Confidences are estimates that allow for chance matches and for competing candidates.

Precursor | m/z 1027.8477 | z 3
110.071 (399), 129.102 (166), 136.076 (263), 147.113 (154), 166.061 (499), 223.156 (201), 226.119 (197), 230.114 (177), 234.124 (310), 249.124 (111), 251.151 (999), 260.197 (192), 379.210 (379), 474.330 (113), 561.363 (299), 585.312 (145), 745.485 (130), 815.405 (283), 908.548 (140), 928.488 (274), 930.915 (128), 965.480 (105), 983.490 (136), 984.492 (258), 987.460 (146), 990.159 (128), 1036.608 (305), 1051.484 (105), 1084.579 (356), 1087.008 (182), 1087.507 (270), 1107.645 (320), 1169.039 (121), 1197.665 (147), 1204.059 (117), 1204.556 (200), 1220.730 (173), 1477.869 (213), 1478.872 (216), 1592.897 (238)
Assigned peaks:
147.113 → y1 +K
260.197 → y2 +I
474.330 → y4 +TL
561.363 → y5 +S
745.485 → y7 +AI
908.548 → y8 +Y
1036.608 → y10 +GA
1107.645 → y11 +A
1220.730 → y12 +L
1477.869 → y15 +GSL
1592.897 → y16 +N(+0.98)
251.151 → b2 +IH
379.210 → b3 +Q
930.915 → b17++
987.460 → b18++ +L
1051.484 → b20++ +AG
1087.008 → b21++ +A
1204.059 → b23++ +YA
129.102 → y1-H2O
223.156 → a2
110.071 → immonium H
136.076 → immonium Y
1087.507 → b21++ M+1
1204.556 → b23++ M+1
1478.872 → y15 M+1
What it could be: {"IHQNNGLDTEN(+0.98)NHN(+0.98)GSLLAGAYAISTLIK via the M+1 peak": "50%", "IHQNNGLDTENN(+0.98)HN(+0.98)GSLLAGAYAISTLIK via the M+1 peak": "35%"}

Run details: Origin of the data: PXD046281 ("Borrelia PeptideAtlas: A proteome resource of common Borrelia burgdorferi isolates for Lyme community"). The biological source of the sample is Borreliella burgdorferi. Sample conditions: run type: fraction series; strain: B31-5A4; extract: total proteome, high pH reversed-phase fractionation; fraction: fraction 8.